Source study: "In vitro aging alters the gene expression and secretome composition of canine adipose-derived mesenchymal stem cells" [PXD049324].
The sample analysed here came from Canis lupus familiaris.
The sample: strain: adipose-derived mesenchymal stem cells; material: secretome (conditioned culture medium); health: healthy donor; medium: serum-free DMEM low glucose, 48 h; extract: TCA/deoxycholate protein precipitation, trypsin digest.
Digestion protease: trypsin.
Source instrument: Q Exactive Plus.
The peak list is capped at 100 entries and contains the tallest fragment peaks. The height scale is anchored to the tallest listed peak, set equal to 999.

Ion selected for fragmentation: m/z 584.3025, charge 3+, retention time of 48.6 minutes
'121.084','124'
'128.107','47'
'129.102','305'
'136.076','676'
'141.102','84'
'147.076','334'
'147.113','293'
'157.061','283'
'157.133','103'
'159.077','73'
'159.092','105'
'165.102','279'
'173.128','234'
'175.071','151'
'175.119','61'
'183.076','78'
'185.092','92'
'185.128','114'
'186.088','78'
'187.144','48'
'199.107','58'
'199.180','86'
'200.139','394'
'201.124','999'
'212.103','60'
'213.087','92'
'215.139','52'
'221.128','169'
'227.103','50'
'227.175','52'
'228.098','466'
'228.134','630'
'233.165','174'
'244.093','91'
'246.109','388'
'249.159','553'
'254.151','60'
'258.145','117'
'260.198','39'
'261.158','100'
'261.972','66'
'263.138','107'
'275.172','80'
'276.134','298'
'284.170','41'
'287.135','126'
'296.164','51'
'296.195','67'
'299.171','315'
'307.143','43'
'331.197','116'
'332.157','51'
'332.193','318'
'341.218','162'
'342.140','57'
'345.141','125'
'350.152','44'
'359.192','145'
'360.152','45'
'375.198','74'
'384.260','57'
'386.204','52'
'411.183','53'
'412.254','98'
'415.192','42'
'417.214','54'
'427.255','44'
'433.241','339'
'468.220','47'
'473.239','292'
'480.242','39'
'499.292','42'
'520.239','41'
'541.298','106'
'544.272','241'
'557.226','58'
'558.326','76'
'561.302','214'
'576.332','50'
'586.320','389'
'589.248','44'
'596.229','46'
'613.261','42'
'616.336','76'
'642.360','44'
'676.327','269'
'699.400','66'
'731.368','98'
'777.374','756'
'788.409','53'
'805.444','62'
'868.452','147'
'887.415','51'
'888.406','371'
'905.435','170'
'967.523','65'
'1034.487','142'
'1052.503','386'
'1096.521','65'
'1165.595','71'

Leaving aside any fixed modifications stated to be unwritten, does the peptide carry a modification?
No, nothing to report.

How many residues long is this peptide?
16 residues.

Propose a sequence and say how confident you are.
SSALNIIFQTDQTGQK (0.99)

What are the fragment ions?
y1-H2O 129.102, a2 147.076, y1 147.113, b2-H2O 157.061, b2 175.071, b3-H2O 228.098, b3 246.109, y2-NH3 258.145, y2 275.172, int. QTG 287.135, int. ALN 299.171, a4 331.197, y3 332.193, int. LNI 341.218, int. QTD 345.141, b4 359.192, int. SALN 386.204, int. ALNI 412.254, int. QTGQ 415.192, y4 433.241, b5 473.239, y5-NH3 544.272, a6 558.326, y5 561.302, b6 586.320, y6 676.327, b7 699.400, y7 777.374, y8-H2O 887.415, y8-NH3 888.406, y8 905.435, y9-H2O 1034.487, y9 1052.503, y10 1165.595

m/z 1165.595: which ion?
m/z 1165.595 corresponds to y10, i.e. the last 10 residues (IFQTDQTGQK), charge 1+.

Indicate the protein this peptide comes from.
Complement C1s subcomponent (C1S, A0A8I3PUL5), residues 272 to 287 (other genes whose proteins hold it: 1).

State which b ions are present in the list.
b2, b3, b4, b5, b6 and b7.

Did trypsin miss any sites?
None were missed.